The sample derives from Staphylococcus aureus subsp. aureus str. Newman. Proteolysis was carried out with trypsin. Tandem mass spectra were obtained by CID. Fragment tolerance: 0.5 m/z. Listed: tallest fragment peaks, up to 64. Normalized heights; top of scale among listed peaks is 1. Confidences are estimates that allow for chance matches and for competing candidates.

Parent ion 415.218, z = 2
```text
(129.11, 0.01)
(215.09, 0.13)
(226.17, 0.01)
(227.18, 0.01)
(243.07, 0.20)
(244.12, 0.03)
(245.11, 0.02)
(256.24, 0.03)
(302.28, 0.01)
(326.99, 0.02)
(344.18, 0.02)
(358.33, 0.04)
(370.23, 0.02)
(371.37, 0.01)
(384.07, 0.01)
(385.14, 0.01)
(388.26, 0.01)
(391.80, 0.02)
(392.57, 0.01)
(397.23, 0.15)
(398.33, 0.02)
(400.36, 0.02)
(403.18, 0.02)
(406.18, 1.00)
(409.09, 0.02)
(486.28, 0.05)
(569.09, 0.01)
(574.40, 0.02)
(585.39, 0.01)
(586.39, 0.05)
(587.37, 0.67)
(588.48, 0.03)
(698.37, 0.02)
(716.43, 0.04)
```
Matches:
1) IETTEAR(+10.01): 0.99
Mods: a heavy SILAC label on R7
Bond coverage: 4 of 6
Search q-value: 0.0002
Protein match: Large ribosomal subunit protein bL17 (rplQ, A6QJ65)
Location: 30-36
Organism: Staphylococcus aureus
Stretches of unproven order: T4-E5, A6-R7
Peak labels: 215.09 a2, 243.07 b2, 256.24 y2, 344.18 b3, 406.18 precursor-18^2, 486.28 y4, 587.37 y5, 588.48 y5+i, 716.43 y6